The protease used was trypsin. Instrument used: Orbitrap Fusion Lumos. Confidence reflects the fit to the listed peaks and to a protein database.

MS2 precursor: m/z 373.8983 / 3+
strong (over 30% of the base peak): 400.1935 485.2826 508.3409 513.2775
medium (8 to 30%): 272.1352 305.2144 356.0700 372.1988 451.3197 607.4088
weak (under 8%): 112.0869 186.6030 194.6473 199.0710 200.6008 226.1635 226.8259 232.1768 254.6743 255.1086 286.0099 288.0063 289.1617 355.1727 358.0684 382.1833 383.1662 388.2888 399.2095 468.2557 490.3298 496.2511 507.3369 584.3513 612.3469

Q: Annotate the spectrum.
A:
* 451.3197 = y1
* 226.1635 = y1²⁺
* 508.3409 = y2
* 254.6743 = y2²⁺
* 607.4088 = y3
* 272.1352 = b2
* 400.1935 = b3
* 200.6008 = b3²⁺
* 513.2775 = b4
* 612.3469 = b5
* 490.3298 = y2-H2O
* 255.1086 = b2-NH3
* 382.1833 = b3-H2O
* 383.1662 = b3-NH3
* 496.2511 = b4-NH3
* 372.1988 = a3
* 485.2826 = a4
* 584.3513 = a5
* 112.0869 = imm R-NH3
* 305.2144 = tag ion

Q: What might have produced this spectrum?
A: RDQLVGK[+304.2071] 98%